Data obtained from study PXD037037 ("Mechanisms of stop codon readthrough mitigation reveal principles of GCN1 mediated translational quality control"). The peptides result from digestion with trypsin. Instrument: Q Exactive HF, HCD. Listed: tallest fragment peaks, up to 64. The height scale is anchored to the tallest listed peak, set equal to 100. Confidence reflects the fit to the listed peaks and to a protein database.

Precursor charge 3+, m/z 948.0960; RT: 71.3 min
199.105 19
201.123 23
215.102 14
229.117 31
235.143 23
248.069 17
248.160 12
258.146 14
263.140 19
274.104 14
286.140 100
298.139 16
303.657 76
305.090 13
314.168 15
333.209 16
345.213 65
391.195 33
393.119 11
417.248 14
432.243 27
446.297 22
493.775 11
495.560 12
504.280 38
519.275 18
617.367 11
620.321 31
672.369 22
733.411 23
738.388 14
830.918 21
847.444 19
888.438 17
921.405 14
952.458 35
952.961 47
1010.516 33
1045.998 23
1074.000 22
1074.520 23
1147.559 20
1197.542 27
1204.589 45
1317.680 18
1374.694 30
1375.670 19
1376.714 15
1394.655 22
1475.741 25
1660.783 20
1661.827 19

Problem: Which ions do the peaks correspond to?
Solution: y2+ = 248.16, y3+ = 345.21, y4+ = 432.24, y5+ = 519.28, y6+ = 620.32, y7+ = 733.41, y8+ = 847.44, y9+ = 1010.52, y10+ = 1147.56, y11+ = 1204.59, y12+ = 1317.68, y13+ = 1374.69, y14+ = 1475.74, y14++ = 738.39, y16++ = 830.92, y17++ = 888.44, y19++ = 952.46, y21++ = 1074.00, y23++ = 1197.54, b3+ = 286.14, a3+ = 258.15, internal PT = 199.11, internal EV-CO = 201.12, internal EV = 229.12, internal VY-CO = 235.14, internal SC[+57.0215] = 248.07, internal VY = 263.14, internal SC[+57.0215]G = 305.09, internal YNI = 391.20, y19++ iso1 = 952.96

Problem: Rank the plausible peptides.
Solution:
1) GEVYSC[+57.0215]GWGADGQTGLGHYNITSSPTK (prob. 99%)

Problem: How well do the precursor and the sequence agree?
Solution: m/z calculated: 948.0961. Resulting error: -0.1 ppm.

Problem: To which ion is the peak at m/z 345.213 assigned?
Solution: Ion y3+ is the peak at m/z 345.213: the last 3 residues (PTK), charge 1+.